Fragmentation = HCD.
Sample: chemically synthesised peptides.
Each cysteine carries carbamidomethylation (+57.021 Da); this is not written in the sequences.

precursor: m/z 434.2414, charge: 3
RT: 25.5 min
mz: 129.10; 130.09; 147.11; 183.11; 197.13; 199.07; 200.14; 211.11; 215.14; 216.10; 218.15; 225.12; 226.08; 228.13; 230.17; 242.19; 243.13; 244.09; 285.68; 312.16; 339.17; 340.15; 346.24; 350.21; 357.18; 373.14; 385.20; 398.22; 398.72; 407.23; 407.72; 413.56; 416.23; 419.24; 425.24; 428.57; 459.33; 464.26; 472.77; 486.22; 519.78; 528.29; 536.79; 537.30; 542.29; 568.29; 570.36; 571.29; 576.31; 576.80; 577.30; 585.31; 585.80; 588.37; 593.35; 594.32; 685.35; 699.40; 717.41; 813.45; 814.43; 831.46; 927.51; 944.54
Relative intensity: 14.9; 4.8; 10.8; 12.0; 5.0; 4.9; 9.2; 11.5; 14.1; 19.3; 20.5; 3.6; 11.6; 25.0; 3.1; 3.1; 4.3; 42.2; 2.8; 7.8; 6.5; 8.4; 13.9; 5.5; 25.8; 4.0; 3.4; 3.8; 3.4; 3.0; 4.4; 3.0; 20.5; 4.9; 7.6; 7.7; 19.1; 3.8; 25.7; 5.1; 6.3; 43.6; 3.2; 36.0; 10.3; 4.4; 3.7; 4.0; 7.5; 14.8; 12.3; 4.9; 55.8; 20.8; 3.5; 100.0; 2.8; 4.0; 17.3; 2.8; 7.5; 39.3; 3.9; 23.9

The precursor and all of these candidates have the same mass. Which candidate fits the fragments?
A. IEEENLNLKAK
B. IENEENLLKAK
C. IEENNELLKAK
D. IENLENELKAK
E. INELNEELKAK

Candidate E, INELNEELKAK. Matches (b and y ions) = 8 for A, 12 for B, 9 for C, 14 for D and 16 for E.

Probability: 99%
Fragment matches:
ion	m/z
y(1)-H2O+	129.10
y(1)-NH3+	130.09
y(1)+	147.11
a(2)+	200.14
b(2)-NH3+	211.11
internal EL-CO	215.14
internal NE-CO	216.10
y(2)+	218.15
internal EL-H2O	225.12
internal NE-H2O	226.08
b(2)+	228.13
y(4)++	230.17
internal LK	242.19
internal EL	243.13
internal NE	244.09
y(5)-H2O++	285.68
b(3)-H2O+	339.17
b(3)-NH3+	340.15
y(3)+	346.24
y(6)-H2O++	350.21
b(3)+	357.18
internal NEE	373.14
y(7)-H2O++	407.23
y(7)-NH3++	407.72
y(7)++	416.23
precursor-NH3+++	428.57
y(4)+	459.33
y(8)-NH3++	464.26
y(8)++	472.77
internal ELNE	486.22
y(9)-H2O++	528.29
y(9)++	537.30
b(9)++	542.29
y(5)-H2O+	570.36
y(10)-H2O++	585.31
y(10)-NH3++	585.80
y(5)+	588.37
y(10)++	594.32
y(6)-H2O+	699.40
y(6)+	717.41
y(7)-H2O+	813.45
y(7)-NH3+	814.43
y(7)+	831.46
y(8)-NH3+	927.51
y(8)+	944.54